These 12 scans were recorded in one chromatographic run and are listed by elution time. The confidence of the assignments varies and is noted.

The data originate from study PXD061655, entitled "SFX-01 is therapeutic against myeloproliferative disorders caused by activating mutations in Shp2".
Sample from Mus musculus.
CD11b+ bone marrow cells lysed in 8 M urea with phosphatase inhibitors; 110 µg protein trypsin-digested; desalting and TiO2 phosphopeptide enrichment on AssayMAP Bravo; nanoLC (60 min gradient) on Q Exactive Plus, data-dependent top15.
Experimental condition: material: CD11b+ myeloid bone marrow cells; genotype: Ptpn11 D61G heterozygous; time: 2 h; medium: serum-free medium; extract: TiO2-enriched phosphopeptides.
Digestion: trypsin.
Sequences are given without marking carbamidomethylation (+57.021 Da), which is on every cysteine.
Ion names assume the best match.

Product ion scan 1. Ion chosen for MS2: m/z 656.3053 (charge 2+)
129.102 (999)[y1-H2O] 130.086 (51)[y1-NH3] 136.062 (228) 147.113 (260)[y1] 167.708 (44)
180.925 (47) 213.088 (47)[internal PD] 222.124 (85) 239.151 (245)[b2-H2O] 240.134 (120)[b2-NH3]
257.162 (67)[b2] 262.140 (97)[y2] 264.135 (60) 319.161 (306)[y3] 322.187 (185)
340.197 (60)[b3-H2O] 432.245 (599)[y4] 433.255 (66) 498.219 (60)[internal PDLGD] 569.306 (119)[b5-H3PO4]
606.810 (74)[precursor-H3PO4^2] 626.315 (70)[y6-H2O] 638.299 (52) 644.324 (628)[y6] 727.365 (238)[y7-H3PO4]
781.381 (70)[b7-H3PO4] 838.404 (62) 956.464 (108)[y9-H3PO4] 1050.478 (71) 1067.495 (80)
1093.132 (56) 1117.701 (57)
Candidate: KQTQT[Phospho]PDLGDK with an M+1 precursor
Probability: 95%
Other possibilities: KQT[Phospho]QTPDLGDK with an M+1 precursor - 5%
Theoretical neutral mass: 1309.5915 Da
Matched intensity: 79%

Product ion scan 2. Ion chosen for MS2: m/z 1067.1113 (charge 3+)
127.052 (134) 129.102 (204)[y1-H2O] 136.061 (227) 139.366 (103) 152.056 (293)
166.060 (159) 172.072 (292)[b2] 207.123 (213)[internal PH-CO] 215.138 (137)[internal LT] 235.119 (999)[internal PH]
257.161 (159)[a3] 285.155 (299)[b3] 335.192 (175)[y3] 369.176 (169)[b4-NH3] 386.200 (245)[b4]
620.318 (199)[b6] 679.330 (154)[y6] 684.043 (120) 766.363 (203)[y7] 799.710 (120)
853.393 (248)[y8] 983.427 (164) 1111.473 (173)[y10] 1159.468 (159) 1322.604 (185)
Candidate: GNLTPHPAACDKDGQTDS[Phospho]AAEESSSQETSK with an M+1 precursor
Probability: 65%
Other possibilities: GNLTPHPAACDKDGQT[Phospho]DSAAEESSSQETSK with an M+1 precursor - 25%

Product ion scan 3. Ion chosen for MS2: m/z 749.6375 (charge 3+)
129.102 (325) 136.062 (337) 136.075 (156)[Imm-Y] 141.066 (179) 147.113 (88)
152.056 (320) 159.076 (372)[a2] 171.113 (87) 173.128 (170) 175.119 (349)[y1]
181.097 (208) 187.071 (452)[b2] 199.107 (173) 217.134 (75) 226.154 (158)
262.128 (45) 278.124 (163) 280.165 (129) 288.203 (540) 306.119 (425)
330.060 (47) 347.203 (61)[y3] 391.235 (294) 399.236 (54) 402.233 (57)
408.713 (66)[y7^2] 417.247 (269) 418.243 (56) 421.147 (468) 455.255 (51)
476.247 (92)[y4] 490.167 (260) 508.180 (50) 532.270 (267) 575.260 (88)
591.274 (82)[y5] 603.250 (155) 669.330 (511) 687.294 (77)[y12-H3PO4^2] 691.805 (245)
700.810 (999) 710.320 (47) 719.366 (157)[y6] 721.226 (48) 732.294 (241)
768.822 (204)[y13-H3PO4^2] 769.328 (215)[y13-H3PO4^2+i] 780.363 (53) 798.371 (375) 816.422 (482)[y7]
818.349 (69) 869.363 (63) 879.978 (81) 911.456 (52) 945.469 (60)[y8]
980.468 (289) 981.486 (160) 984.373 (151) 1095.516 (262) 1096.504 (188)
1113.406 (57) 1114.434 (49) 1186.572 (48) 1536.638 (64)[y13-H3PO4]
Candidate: GEEPTVYS[Phospho]DDEEPKDETAR
Probability: 98%
Theoretical neutral mass: 2245.8900 Da
Matched intensity: 23%

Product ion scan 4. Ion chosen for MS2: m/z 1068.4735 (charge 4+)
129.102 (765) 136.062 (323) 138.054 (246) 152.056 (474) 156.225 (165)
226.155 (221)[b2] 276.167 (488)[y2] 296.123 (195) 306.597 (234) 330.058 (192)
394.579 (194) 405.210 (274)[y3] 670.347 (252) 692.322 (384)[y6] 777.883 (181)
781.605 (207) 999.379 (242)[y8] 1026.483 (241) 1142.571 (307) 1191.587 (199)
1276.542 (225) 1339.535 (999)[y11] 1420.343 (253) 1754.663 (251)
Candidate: KPS[Phospho]ELN[Deamidated]GEASKSQEMVHLVNKEPSETPDQCM[Oxidation]TADETR with an M+1 precursor
Probability: 20%
Other possibilities: KPSELNGEASKSQEMVHLVNKEPSET[Phospho]PDQCM[Oxidation]TADETR with an M+2 precursor - 10%; KPS[Phospho]ELNGEASKSQEMVHLVNKEPSETPDQCM[Oxidation]TADETR with an M+2 precursor - 5%; KPSELNGEASKSQEMVHLVNKEPS[Phospho]ETPDQCM[Oxidation]TADETR with an M+2 precursor - 5%

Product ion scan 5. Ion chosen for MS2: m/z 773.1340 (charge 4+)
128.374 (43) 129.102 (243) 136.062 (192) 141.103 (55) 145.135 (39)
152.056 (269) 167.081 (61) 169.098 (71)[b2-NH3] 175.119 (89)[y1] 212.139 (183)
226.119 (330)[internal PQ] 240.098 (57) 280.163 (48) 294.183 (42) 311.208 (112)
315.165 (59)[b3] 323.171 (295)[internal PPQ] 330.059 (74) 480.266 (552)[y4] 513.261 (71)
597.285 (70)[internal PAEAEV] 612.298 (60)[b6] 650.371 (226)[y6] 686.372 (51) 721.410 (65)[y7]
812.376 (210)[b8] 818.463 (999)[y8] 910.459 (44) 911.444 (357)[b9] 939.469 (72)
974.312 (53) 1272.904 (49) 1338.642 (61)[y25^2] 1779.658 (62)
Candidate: KGEPAEAEVPSEIKDSS[Phospho]LPPQPAGIPAHR with an M+2 precursor
Probability: 45%
Other possibilities: KGEPAEAEVPSEIKDS[Phospho]SLPPQPAGIPAHR with an M+2 precursor - 25%; KGEPAEAEVPS[Phospho]EIKDSSLPPQPAGIPAHR with an M+2 precursor - 20%

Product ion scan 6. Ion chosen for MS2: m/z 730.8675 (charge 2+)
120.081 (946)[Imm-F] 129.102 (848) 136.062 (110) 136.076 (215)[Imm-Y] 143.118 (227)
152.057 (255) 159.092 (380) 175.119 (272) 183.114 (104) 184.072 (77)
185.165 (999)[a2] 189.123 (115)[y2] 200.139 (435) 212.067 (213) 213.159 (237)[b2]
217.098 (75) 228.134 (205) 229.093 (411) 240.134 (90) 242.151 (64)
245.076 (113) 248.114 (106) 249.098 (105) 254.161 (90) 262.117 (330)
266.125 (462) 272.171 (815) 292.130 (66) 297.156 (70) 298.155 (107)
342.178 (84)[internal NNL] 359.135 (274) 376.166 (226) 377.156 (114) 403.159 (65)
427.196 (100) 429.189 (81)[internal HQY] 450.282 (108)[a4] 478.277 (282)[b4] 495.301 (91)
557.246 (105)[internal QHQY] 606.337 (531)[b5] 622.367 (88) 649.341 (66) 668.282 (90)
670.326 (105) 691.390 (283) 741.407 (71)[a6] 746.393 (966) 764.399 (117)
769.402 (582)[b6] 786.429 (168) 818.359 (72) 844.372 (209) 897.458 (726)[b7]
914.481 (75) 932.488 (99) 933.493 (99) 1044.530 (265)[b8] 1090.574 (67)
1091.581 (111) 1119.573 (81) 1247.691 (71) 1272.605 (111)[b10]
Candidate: VIQHQYQFNNLG
Probability: 99%
Theoretical neutral mass: 1459.7208 Da
Matched intensity: 36%

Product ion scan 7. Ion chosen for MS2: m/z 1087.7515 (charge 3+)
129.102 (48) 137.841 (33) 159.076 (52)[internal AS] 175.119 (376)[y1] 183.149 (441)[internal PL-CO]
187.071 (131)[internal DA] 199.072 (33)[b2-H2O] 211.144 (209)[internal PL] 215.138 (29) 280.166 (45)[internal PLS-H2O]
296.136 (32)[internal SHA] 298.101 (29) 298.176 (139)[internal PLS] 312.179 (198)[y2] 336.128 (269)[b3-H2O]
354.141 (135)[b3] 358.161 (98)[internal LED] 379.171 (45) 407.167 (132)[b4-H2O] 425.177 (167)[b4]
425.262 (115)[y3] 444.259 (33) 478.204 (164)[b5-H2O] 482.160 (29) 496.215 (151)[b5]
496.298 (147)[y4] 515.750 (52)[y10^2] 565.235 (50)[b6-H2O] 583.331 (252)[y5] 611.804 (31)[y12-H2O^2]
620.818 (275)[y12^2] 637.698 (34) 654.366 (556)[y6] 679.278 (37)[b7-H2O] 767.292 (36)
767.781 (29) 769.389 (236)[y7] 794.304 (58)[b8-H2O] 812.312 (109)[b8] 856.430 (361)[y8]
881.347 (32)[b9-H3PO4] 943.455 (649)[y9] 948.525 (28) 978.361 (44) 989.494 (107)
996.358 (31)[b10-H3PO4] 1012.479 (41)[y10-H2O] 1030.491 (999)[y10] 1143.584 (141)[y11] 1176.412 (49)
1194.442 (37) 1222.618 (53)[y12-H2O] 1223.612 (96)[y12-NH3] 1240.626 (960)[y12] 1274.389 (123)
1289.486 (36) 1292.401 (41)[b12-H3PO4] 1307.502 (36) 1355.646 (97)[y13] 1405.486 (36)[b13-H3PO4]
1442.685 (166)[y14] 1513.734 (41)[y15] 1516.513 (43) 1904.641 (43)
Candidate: ESHAASNDS[Phospho]DS[Phospho]ELEDASDPLSSSDASALHR with an M+1 precursor
Probability: 98%
Theoretical neutral mass: 3259.2464 Da
Matched intensity: 90%

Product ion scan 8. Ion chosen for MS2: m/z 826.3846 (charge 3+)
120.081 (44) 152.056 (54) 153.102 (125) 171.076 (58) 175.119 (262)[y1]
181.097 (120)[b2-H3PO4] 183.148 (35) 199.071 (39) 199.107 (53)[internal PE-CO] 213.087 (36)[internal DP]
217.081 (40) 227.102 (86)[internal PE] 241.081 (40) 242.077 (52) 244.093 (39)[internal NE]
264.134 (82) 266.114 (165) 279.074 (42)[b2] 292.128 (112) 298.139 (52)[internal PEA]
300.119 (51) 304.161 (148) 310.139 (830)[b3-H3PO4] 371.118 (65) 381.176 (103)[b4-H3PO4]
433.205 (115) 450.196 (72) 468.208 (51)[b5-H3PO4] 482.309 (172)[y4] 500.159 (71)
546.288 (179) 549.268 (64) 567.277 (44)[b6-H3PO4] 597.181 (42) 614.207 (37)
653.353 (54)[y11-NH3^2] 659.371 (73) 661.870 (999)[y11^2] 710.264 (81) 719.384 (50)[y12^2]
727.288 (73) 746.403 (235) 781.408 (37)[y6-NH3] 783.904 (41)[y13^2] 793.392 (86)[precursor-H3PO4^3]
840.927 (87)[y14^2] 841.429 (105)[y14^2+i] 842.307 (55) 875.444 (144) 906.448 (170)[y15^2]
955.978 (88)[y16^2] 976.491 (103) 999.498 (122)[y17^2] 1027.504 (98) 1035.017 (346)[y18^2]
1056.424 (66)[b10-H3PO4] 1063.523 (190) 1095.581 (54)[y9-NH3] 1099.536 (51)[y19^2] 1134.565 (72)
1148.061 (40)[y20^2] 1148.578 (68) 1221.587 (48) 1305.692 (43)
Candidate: T[Phospho]PEASVMNEDPISNLCRPPLR with an M+1 precursor
Probability: 99%
Theoretical neutral mass: 2475.1287 Da
Matched intensity: 59%

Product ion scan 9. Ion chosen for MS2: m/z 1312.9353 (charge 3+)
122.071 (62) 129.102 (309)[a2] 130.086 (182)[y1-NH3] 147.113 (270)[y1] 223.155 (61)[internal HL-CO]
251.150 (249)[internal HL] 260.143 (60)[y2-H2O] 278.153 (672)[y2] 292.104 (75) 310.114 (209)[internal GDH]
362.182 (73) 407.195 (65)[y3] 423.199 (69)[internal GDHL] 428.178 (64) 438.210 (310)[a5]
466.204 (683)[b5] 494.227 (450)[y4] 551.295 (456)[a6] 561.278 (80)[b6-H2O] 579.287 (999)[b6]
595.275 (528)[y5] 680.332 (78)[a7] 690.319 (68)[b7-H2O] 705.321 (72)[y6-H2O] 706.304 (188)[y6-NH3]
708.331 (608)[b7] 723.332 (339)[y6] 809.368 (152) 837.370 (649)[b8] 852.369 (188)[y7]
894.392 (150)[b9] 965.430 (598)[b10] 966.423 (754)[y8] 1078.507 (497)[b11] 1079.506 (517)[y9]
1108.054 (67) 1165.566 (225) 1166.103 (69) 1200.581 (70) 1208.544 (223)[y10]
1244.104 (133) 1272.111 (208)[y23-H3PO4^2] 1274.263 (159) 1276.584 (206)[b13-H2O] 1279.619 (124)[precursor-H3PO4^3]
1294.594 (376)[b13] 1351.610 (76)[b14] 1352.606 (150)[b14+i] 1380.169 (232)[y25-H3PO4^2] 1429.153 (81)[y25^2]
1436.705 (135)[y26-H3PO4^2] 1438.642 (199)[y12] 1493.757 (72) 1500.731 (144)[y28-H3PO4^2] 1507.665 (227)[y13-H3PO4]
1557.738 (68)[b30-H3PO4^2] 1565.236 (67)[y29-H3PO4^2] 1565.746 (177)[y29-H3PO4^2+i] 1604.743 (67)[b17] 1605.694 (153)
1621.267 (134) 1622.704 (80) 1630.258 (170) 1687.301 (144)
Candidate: GVGDHLEEGALSEGPGVELLRVDS[Phospho]TEEINEQTSEMK with an M+2 precursor
Probability: 85%
Other possibilities: GVGDHLEEGALSEGPGVELLRVDST[Phospho]EEINEQTSEMK with an M+2 precursor - 10%
Theoretical neutral mass: 3933.7827 Da
Matched intensity: 87%

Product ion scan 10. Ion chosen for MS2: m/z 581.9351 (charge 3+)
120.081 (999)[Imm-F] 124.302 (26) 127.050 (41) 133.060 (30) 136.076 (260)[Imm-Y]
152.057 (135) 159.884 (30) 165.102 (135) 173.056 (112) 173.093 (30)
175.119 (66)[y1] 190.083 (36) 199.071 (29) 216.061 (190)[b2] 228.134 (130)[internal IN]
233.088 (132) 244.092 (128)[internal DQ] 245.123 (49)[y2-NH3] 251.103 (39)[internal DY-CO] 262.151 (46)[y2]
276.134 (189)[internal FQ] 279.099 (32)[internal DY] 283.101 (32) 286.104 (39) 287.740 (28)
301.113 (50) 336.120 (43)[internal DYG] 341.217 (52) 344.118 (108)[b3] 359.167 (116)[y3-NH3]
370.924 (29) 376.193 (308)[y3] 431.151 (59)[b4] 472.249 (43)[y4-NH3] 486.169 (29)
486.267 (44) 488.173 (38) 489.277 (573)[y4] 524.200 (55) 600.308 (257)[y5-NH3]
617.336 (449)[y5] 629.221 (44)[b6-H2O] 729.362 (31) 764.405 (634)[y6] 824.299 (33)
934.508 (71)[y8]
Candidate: [Carbamyl]-GDQSTDYGIFQINSR
Probability: 85%
Theoretical neutral mass: 1742.7860 Da
Matched intensity: 80%

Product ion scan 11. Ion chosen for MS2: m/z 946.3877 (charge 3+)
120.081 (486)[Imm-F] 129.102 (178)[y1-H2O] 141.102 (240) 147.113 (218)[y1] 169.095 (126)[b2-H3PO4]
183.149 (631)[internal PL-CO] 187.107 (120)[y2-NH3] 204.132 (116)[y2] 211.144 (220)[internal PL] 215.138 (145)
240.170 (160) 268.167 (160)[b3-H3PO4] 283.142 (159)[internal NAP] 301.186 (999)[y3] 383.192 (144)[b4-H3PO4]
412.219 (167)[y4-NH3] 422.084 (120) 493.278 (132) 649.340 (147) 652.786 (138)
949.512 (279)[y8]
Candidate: S[Phospho]VVDMDLEDTDDGDDNAPLFYQPGK with an M+1 precursor
Probability: 80%
Other possibilities: SVVDMDLEDT[Phospho]DDGDDNAPLFYQPGK with an M+1 precursor - 5%

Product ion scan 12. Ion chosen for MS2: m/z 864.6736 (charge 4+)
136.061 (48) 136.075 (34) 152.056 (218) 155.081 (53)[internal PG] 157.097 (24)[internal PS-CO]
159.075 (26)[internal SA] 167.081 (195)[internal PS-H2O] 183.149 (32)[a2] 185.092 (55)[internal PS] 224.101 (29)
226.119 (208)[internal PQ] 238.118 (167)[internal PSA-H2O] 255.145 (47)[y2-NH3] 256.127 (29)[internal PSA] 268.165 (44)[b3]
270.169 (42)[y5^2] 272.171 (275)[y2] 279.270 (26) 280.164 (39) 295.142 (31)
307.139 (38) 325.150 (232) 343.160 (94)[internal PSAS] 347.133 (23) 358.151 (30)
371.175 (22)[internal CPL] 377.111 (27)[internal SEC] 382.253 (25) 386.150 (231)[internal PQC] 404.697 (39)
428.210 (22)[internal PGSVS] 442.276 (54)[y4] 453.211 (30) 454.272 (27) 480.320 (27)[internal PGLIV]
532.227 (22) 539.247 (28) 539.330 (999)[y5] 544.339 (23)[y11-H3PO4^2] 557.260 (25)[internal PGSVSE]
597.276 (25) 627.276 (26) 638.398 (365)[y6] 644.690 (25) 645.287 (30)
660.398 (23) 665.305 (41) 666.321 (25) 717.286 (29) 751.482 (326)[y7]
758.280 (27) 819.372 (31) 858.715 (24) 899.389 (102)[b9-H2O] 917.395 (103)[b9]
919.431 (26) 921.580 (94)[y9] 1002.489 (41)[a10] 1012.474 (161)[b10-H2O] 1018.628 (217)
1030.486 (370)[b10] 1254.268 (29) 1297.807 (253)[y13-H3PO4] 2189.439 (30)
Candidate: LPGSVSECSLPSASAGSSPQCPLS[Phospho]PGLIVPGIPR with an M+1 precursor
Probability: 85%
Theoretical neutral mass: 3453.6673 Da
Matched intensity: 75%